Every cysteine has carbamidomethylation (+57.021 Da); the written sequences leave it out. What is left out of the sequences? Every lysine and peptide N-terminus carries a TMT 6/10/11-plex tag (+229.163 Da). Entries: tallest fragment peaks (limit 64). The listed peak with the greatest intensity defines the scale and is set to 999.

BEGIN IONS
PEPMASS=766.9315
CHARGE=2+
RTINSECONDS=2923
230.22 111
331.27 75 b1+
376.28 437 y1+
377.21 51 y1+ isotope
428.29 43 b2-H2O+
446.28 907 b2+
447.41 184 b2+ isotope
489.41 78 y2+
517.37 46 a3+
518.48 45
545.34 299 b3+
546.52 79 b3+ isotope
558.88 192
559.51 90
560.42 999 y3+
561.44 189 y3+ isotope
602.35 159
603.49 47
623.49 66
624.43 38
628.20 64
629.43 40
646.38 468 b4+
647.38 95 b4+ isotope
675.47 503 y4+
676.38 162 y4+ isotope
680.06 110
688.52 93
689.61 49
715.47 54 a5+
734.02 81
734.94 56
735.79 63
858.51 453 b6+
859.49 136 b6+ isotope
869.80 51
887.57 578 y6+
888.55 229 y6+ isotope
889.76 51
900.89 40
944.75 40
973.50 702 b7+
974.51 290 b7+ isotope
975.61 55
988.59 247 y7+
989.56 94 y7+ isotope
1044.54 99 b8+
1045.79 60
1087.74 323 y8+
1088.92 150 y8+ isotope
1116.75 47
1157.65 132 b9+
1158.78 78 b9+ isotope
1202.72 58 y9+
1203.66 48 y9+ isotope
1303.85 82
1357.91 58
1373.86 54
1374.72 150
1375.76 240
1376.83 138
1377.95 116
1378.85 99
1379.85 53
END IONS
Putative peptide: TDVTPDDAIK (very high, 99%)
Modified residues: only the fixed ones | Elemental formula: C61[13C]8H115N13[15N]2O23 | Share of listed intensity explained: 76% | Protein match: Tetrahydrofolate dehydrogenase/cyclohydrolase NAD(P)-binding domain-containing protein (PECAL_4P19280, A0A8J2SQ14) | Residues: 235-244 | Measured neutral mass: 1531.848 Da | Stretches of unproven order: P5-D6

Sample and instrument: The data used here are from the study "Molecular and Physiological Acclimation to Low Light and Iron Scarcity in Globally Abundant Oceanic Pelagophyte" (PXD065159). Sample source (organism): Pelagomonas calceolata. Sample details: strain: CCMP1756; material: cells; medium: Aquil synthetic seawater; mixed conditions: iron replete, deplete and resupply at high and low light, day and night, plus pooled reference; fraction: 10. Digestion enzyme: trypsin. The measurements used LTQ Orbitrap Velos as the mass spectrometer and CID for fragmentation. Fragment masses are of low resolution, good to about 0.5 m/z.